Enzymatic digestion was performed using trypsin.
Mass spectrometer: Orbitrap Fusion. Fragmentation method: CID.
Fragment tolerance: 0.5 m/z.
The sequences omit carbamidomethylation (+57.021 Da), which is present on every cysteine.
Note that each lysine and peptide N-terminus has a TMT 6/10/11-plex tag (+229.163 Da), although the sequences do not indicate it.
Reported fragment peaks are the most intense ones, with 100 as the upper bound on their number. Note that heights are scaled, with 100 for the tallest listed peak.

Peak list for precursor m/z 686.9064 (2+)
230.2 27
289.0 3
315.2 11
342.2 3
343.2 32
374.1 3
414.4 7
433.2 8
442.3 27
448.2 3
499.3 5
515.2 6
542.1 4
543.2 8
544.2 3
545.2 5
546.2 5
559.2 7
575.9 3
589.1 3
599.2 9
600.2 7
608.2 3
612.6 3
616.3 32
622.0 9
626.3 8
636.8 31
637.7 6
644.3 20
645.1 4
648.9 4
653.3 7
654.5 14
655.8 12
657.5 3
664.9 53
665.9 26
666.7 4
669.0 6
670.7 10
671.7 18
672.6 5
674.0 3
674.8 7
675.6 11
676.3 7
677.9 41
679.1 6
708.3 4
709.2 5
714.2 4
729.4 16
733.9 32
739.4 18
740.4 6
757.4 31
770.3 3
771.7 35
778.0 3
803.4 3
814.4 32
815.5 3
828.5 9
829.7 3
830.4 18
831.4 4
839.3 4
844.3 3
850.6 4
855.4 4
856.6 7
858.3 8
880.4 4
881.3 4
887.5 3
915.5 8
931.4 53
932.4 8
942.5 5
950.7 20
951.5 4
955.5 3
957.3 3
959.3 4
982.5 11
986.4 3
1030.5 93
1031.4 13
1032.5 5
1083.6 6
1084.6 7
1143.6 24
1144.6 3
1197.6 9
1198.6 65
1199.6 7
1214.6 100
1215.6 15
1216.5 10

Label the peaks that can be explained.
559.2 -> y5, 616.3 -> y6, 729.4 -> y7, 830.4 -> y8, 931.4 -> y9, 1030.5 -> y10, 343.2 -> b1, 442.3 -> b2, 644.3 -> b4, 757.4 -> b5, 814.4 -> b6, 982.5 -> b8, 1083.6 -> b9, 1198.6 -> b10, 599.2 -> y6-NH3, 626.3 -> b4-H2O, 739.4 -> b5-H2O, 315.2 -> a1, 414.4 -> a2, 677.9 -> p-H2O 2+, 645.1 -> b4 isotope, 740.4 -> b5-H2O isotope, 815.5 -> b6 isotope, 831.4 -> y8 isotope, 932.4 -> y9 isotope, 1031.4 -> y10 isotope, 1199.6 -> b10 isotope

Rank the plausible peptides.
IVTTLGPATDR
Probability correct: 99%
Next best: none in contention

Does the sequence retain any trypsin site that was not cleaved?
Missed cleavages: none.